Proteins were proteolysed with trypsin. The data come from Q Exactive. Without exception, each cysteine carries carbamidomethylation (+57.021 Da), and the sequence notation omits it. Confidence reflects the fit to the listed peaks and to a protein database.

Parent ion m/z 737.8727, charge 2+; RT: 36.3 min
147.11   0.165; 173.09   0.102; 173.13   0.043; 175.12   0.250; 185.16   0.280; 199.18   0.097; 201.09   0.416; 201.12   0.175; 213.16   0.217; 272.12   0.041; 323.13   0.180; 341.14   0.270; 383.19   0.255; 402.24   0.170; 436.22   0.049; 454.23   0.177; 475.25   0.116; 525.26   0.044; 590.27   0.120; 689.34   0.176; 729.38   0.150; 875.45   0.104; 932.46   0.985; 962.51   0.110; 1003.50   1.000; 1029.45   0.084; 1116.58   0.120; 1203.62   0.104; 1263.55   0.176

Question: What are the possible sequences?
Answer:
1. EAASLAGSVVDQAEK: 0.99

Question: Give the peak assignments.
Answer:
147.11 y1
475.25 y4
590.27 y5
689.34 y6
875.45 y8
932.46 y9
1003.50 y10
1116.58 y11
1203.62 y12
201.09 b2
272.12 b3
341.14 b4-H2O
454.23 b5-H2O
525.26 b6-H2O
173.09 a2
173.13 internal SL-CO
201.12 internal SL

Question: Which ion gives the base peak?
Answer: m/z: 1003.50 | Ion: y10 | Description: the last 10 residues (AGSVVDQAEK), charge 1+

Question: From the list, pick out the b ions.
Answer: b2 and b3.

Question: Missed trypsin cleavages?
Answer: Missed sites: 0.

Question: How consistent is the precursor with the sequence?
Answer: The calculated value is m/z 737.8728, and the resulting error is -0.2 ppm.